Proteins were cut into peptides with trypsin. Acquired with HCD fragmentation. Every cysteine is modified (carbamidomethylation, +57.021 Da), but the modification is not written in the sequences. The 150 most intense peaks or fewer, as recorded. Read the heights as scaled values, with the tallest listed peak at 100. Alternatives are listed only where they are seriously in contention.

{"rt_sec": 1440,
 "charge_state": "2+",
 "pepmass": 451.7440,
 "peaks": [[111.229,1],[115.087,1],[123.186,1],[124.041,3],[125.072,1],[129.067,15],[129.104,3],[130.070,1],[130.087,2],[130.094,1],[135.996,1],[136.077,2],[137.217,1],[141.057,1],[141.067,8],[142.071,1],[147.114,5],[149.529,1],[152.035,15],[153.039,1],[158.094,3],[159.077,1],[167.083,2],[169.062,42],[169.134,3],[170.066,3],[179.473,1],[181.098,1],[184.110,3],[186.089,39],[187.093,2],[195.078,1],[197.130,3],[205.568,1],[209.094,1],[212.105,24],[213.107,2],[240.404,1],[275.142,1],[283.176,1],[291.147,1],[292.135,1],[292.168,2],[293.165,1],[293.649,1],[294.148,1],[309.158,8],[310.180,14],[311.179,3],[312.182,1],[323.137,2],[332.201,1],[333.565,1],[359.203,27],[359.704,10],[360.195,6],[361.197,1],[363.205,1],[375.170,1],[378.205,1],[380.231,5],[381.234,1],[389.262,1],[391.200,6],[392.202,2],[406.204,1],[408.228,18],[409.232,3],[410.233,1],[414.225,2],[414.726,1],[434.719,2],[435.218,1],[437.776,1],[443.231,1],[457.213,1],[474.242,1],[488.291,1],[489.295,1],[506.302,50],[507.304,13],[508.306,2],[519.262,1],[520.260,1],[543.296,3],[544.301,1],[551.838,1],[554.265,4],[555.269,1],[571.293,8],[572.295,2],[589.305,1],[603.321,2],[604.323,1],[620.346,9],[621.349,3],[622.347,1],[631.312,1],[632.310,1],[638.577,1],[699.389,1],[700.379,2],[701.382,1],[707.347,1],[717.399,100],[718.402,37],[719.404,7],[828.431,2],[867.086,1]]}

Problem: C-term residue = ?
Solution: K (lysine).

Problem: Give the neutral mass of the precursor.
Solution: Applying (m/z − 1.00728) × 2 yields 901.473 Da.

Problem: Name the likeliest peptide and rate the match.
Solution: GQPNPVYK
Chance of being right: 99%

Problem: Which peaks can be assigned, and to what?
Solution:
ion	m/z
y1 +K	147.11
y2 +Y	310.18
y4 +PV	506.30
y5 +N	620.35
y6 +P	717.40
y6^2	359.20
b2 +GQ	186.09
y1-H2O	129.10
y1-NH3	130.09
y2-H2O	292.17
y4-H2O	488.29
y5-NH3	603.32
y6-NH3	700.38
y7-NH3	828.43
b2-NH3	169.06
a2	158.09
precursor-NH3^2	443.23
internal PV-CO	169.13
internal PN-CO	184.11
internal PV	197.13
internal PN	212.11
internal PNP	309.16
internal PVY	360.20
internal PNPV	408.23
internal NPVY	474.24
internal PNPVY	571.29
Imm-Y	136.08
b2-NH3 iso1	170.07
b2 iso1	187.09
internal PN iso1	213.11
y6^2 iso1	359.70
internal PVY iso1	361.20
internal PNPV iso1	409.23
internal PNPV iso2	410.23
y4-H2O iso1	489.30
y4 iso1	507.30
y4 iso2	508.31
internal PNPVY iso1	572.30
y5-NH3 iso1	604.32
y5 iso1	621.35
y5 iso2	622.35
y6-NH3 iso1	701.38
y6 iso1	718.40
y6 iso2	719.40

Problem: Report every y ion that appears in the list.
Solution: y1, y2, y4, y5 and y6.

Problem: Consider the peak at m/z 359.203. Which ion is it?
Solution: m/z 359.203 corresponds to y6^2, i.e. the last 6 residues (PNPVYK), charge 2+.

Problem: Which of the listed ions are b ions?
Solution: b2.